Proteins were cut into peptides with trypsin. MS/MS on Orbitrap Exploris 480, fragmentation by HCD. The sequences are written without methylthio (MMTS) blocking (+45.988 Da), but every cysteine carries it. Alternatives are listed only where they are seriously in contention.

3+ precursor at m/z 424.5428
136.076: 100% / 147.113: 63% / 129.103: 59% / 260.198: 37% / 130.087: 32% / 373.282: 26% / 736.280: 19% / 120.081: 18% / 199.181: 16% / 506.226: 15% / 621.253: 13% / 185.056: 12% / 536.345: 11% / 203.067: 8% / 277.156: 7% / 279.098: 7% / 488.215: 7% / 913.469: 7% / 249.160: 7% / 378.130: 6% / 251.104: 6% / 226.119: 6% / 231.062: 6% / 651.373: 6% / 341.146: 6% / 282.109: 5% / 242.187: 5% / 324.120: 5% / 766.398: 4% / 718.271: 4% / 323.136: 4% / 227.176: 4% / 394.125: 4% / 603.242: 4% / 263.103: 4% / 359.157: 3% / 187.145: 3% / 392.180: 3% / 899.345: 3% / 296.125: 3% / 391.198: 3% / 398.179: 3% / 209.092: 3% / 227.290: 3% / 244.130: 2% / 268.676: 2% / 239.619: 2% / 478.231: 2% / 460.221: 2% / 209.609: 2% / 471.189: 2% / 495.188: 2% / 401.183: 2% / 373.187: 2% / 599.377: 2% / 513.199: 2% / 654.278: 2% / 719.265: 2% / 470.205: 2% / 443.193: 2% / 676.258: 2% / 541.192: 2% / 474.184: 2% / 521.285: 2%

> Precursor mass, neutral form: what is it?
1270.607 Da; that is (m/z − 1.00728) times 3.

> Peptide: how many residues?
Its length is 10 residues.

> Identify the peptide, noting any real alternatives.
DDKFDDYLIK
P(correct): 0.99

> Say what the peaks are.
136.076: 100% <imm Y> / 147.113: 63% <y1> / 129.103: 59% <y1-H2O> / 260.198: 37% <y2> / 130.087: 32% <y1-NH3> / 373.282: 26% <y3> / 736.280: 19% <b6> / 120.081: 18% <imm F> / 199.181: 16% <internal LI-CO> / 506.226: 15% <b4> / 621.253: 13% <b5> / 185.056: 12% <?> / 536.345: 11% <y4> / 203.067: 8% <a2> / 277.156: 7% <internal YL> / 279.098: 7% <internal DY> / 488.215: 7% <b4-H2O> / 913.469: 7% <y7> / 249.160: 7% <internal YL-CO> / 378.130: 6% <internal FDD> / 251.104: 6% <internal DY-CO> / 226.119: 6% <?> / 231.062: 6% <b2> / 651.373: 6% <y5> / 341.146: 6% <b3-H2O> / 282.109: 5% <?> / 242.187: 5% <y2-H2O> / 324.120: 5% <?> / 766.398: 4% <y6> / 718.271: 4% <b6-H2O> / 323.136: 4% <?> / 227.176: 4% <internal LI> / 394.125: 4% <internal DDY> / 603.242: 4% <b5-H2O> / 263.103: 4% <internal FD> / 359.157: 3% <b3> / 187.145: 3% <y3²⁺> / 392.180: 3% <internal DYL> / 899.345: 3% <b7> / 296.125: 3% <?> / 391.198: 3% <internal DKF> / 398.179: 3% <?> / 209.092: 3% <?> / 227.290: 3% <?> / 244.130: 2% <internal DK> / 268.676: 2% <y4²⁺> / 239.619: 2% <?> / 478.231: 2% <a4> / 460.221: 2% <?> / 209.609: 2% <?> / 471.189: 2% <?> / 495.188: 2% <?> / 401.183: 2% <?> / 373.187: 2% <?> / 599.377: 2% <?> / 513.199: 2% <?> / 654.278: 2% <?> / 719.265: 2% <?> / 470.205: 2% <?> / 443.193: 2% <?> / 676.258: 2% <?> / 541.192: 2% <internal FDDY> / 474.184: 2% <?> / 521.285: 2% <y8²⁺>